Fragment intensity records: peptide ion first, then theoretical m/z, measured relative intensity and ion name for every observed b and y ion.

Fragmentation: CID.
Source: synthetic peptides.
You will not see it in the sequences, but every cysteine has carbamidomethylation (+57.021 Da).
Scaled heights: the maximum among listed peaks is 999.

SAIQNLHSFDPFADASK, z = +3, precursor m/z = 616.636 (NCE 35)
845.415,999 = y15(2+)
788.873,709 = y14(2+)
557.270,529 = b10(2+)
368.187,509 = y7(2+)
735.367,500 = y7
724.844,260 = y13(2+)
850.394,160 = y8
1113.532,140 = b10
491.246,110 = y5
272.160,100 = b3
426.222,100 = b8(2+)
851.437,80 = b8
667.822,70 = y12(2+)
499.756,60 = b9(2+)
638.314,50 = y6
998.505,40 = b9
305.182,30 = y3
400.219,30 = b4
420.209,30 = y4
514.262,30 = b5
714.849,30 = b13(2+)
772.362,30 = b14(2+)
542.751,20 = y10(2+)
605.796,20 = b11(2+)
611.280,20 = y11(2+)
627.346,20 = b6
764.405,20 = b7
1084.495,20 = y10
382.706,10 = b7(2+)
679.330,10 = b12(2+)
880.934,10 = y16(2+)
997.463,10 = y9

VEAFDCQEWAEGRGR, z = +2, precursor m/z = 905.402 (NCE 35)
624.781,999 = y10(2+)
791.347,619 = y13(2+)
445.263,120 = y4
831.422,120 = y7
682.294,40 = y11(2+)
416.215,30 = y7(2+)
755.828,30 = y12(2+)
979.383,30 = b8
562.251,20 = b5
645.343,20 = y6
855.868,20 = y14(2+)
1365.542,20 = b11
1578.664,20 = b13
300.155,10 = b3
574.306,10 = y5
850.340,10 = b7
1165.462,10 = b9
1236.499,10 = b10
1248.554,10 = y10
1635.686,10 = b14

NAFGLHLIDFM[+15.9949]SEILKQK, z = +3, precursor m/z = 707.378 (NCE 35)
968.024,999 = y16(2+)
894.490,849 = y15(2+)
809.437,360 = y13(2+)
570.310,200 = y9(2+)
866.488,150 = b8
981.515,140 = b9
740.908,120 = y12(2+)
845.509,110 = y7
333.156,90 = b3
684.366,90 = y11(2+)
629.434,70 = y5
516.350,60 = y4
627.824,50 = y10(2+)
640.320,50 = b6
681.829,50 = b12(2+)
403.266,40 = y3
753.404,40 = b7
802.893,40 = b14(2+)
1003.543,40 = y17(2+)
275.171,30 = y2
315.221,30 = y5(2+)
503.261,30 = b5
746.350,30 = b13(2+)
1128.584,30 = b10
390.177,20 = b4
423.258,20 = y7(2+)
496.776,20 = y8(2+)
564.795,20 = b10(2+)
638.313,20 = b11(2+)
758.477,20 = y6
859.435,20 = b15(2+)
923.482,20 = b16(2+)
987.511,20 = b17(2+)
992.544,20 = y8
1139.613,20 = y9
1254.640,10 = y10
1275.619,10 = b11

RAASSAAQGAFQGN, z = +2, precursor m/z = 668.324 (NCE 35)
871.438,999 = b10
743.379,759 = b8
602.297,562 = b13(2+)
573.786,520 = b12(2+)
1018.506,500 = b11
593.268,479 = y6
615.321,458 = b7
465.209,395 = y4
544.284,291 = b6
509.757,270 = b11(2+)
721.326,229 = y7
792.363,146 = y8
318.141,125 = y3
536.246,125 = y5
800.401,125 = b9
436.223,104 = b10(2+)
386.215,62 = b4
473.247,62 = b5
950.433,42 = y10
1146.565,42 = b12
228.146,31 = b2
299.183,31 = b3
400.704,31 = b9(2+)
863.401,31 = y9
1037.465,31 = y11
1108.502,31 = y12
372.193,10 = b8(2+)

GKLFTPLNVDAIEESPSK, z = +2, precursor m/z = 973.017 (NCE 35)
1398.763,999 = b13
1499.759,260 = y14
1646.827,140 = y15
547.272,120 = y5
860.436,120 = y8
1188.574,90 = y11
1085.599,80 = b10
1527.805,80 = b14
1614.837,80 = b15
1074.531,70 = y10
418.230,60 = y4
676.315,60 = y6
699.885,60 = b13(2+)
871.504,50 = b8
1269.720,50 = b12
446.276,40 = b4
1301.658,40 = y12
331.198,30 = y3
750.383,30 = y14(2+)
757.461,30 = b7
789.399,30 = y7
880.459,30 = y16(2+)
944.507,30 = y17(2+)
1759.911,30 = y16
1156.636,10 = b11

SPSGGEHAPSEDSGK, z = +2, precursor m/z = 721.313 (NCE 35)
629.271,999 = y13(2+)
790.358,562 = y8
1151.460,512 = b12
585.755,487 = y12(2+)
927.417,425 = y9
291.166,400 = y3
652.269,250 = b7
406.193,212 = y4
677.797,212 = y14(2+)
1036.433,162 = b11
1170.502,162 = y12
515.210,150 = b6
1257.534,150 = y13
622.268,100 = y6
535.236,87 = y5
1113.481,87 = y11
464.212,75 = y9(2+)
1295.513,75 = b14
576.234,62 = b12(2+)
648.260,62 = b14(2+)
907.390,50 = b10
1056.459,50 = y10
1238.492,50 = b13
557.244,37 = y11(2+)
386.167,25 = b5
528.733,25 = y10(2+)
619.750,25 = b13(2+)
820.358,25 = b9
518.720,12 = b11(2+)

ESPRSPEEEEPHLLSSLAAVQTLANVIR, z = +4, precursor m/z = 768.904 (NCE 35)
1030.500,999 = b19(2+)
929.138,759 = b26(3+)
572.352,460 = y5
687.336,460 = b19(3+)
721.071,450 = y20(3+)
796.727,420 = b22(3+)
1080.034,390 = b20(2+)
994.982,330 = b18(2+)
663.657,320 = b18(3+)
786.483,270 = y7
685.436,260 = y6
896.115,260 = b25(3+)
914.542,250 = y8
858.101,230 = b24(3+)
501.314,200 = y4
966.833,200 = b27(3+)
1081.102,180 = y20(2+)
573.272,170 = b15(3+)
959.463,130 = b17(2+)
859.405,90 = b15(2+)
288.203,80 = y2
634.276,80 = b11(2+)
721.920,80 = y14(2+)
835.004,80 = y16(2+)
1144.064,60 = b21(2+)
815.889,50 = b14(2+)
868.461,50 = y24(3+)
902.921,50 = b16(2+)
952.060,50 = y18(2+)
952.845,50 = y26(3+)
1016.581,50 = y19(2+)
1145.624,50 = y21(2+)
678.404,40 = y13(2+)
702.805,40 = b12(2+)
903.533,40 = y17(2+)
920.494,40 = y25(3+)
1013.610,40 = y9
387.271,30 = y3
507.309,30 = y9(2+)
634.888,30 = y12(2+)
639.978,30 = b17(3+)
759.347,30 = b13(2+)
783.363,30 = b7
839.450,30 = y23(3+)
912.406,30 = b8
981.856,30 = y27(3+)
1041.448,30 = b9
457.775,20 = y8(2+)
585.749,20 = b10(2+)
602.283,20 = b16(3+)
654.321,20 = b6
1084.647,20 = y10
1170.491,20 = b10
1194.588,20 = b22(2+)
542.827,10 = y10(2+)
807.099,10 = y22(3+)

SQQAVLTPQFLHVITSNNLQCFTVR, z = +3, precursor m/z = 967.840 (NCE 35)
1194.628,999 = y20(2+)
1138.086,729 = y19(2+)
1087.562,669 = y18(2+)
1244.162,380 = y21(2+)
1279.681,310 = y22(2+)
1343.710,190 = y23(2+)
514.262,80 = b5
728.394,70 = b7
627.346,60 = b6
682.334,60 = y5
810.393,60 = y6
923.477,60 = y7
1339.642,60 = y11
415.194,50 = b4
1037.520,50 = y8
1046.563,50 = b19(2+)
1110.592,50 = b20(2+)
932.999,40 = b17(2+)
1238.595,40 = y10
781.938,30 = b14(2+)
832.462,30 = b15(2+)
875.978,30 = b16(2+)
953.505,30 = b9
1039.036,30 = y17(2+)
1151.563,30 = y9
1452.726,30 = y12
344.156,20 = b3
375.235,20 = y3
522.303,20 = y4
670.325,20 = y11(2+)
725.396,20 = b13(2+)
844.930,20 = y14(2+)
901.473,20 = y15(2+)
990.021,20 = b18(2+)
1264.142,20 = b22(2+)
1314.666,20 = b23(2+)
825.446,10 = b8
1190.608,10 = b21(2+)

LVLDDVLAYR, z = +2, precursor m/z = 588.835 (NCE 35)
964.510,999 = y8
851.426,300 = y7
409.219,240 = y3
522.303,230 = y4
213.160,150 = b2
482.759,150 = y8(2+)
338.182,120 = y2
655.366,120 = b6
736.399,120 = y6
768.450,110 = b7
839.487,80 = b8
621.372,70 = y5
556.298,50 = b5
326.244,40 = b3
441.271,40 = b4
1002.551,40 = b9
532.293,20 = y9(2+)
1063.578,20 = y9

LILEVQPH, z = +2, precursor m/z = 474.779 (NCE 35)
722.383,999 = y6
227.175,350 = b2
609.299,210 = y5
361.695,190 = y6(2+)
253.130,160 = y2
340.259,90 = b3
381.188,90 = y3
568.370,70 = b5
480.257,50 = y4
696.429,40 = b6
418.237,30 = y7(2+)
156.077,10 = y1

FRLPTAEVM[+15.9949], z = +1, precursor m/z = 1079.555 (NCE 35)
815.441,999 = b7
914.509,899 = b8
932.487,280 = y8
776.386,90 = y7
417.261,80 = b3
686.398,80 = b6
663.302,70 = y6
615.361,50 = b5
304.177,20 = b2
465.201,10 = y4